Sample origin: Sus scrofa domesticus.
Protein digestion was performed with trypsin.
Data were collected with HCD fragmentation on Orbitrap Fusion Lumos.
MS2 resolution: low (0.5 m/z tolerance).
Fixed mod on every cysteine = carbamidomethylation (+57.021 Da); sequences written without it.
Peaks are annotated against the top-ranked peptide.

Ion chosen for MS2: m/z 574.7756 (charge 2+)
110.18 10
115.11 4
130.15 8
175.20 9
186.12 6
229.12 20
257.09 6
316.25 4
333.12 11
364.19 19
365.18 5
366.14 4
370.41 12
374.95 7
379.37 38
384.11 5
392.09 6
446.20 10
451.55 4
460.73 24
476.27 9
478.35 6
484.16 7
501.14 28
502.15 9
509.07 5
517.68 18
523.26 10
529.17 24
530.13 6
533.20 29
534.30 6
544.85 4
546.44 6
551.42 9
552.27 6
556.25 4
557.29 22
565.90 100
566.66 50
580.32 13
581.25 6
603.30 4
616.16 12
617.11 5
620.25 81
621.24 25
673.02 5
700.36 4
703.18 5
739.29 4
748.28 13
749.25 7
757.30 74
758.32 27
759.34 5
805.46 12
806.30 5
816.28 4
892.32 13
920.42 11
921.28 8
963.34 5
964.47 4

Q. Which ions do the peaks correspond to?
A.
175.20,y1
333.12,y3
446.20,y4
533.20,y5
620.25,y6
757.30,y7
379.37,y7 2+
920.42,y8
460.73,y8 2+
517.68,y9 2+
115.11,b2
229.12,b3
392.09,b4
529.17,b5
616.16,b6
703.18,b7
816.28,b8
603.30,y6-NH3
739.29,y7-H2O
364.19,a4
501.14,a5
565.90,parent-H2O 2+
110.18,imm. H
530.13,b5 isotope
534.30,y5 isotope
617.11,b6 isotope
621.24,y6 isotope
758.32,y7 isotope
921.28,y8 isotope

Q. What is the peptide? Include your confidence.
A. GGNYHSSLGTR
Est. probability: 0.99
Other possibilities: none close

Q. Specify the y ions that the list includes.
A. y1, y3, y4, y5, y6, y7, y8 and y9.

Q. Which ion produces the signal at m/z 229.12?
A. mz=229.12; ion=b3; description=the first 3 residues (GGN), charge 1+

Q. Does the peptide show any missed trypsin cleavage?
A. No, none.